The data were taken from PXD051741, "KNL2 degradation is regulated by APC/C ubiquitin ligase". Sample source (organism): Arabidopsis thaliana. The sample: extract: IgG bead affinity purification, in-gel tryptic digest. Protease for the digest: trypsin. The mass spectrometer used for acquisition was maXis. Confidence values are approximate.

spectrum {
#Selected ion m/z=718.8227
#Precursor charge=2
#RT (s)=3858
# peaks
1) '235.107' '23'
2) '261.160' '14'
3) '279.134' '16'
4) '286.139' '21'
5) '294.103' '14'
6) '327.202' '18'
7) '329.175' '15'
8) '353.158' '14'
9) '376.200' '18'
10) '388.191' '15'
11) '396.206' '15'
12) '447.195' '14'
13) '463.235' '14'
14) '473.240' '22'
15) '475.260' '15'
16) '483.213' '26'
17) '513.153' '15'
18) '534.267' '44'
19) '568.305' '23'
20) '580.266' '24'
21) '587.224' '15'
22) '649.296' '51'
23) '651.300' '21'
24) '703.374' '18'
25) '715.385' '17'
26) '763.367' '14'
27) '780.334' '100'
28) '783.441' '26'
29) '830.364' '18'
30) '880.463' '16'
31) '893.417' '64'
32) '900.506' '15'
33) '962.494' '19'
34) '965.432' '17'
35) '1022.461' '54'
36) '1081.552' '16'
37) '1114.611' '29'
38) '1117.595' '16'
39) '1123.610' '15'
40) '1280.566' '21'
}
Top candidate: GVEEEIMDMIDR - 99%
Mods: none | Chemical formula: C58H97N15O23S2 | Monoisotopic mass: 1435.6323 Da | Bonds covered: 6 of 11 | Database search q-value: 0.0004 | Residues the ladder does not order: G1-E3, M9-R12
Fragment annotation: b(3) (286.14) | y(4) (534.27) | y(5) (649.30) | y(6) (780.33) | y(7) (893.42) | y(8) (1022.46)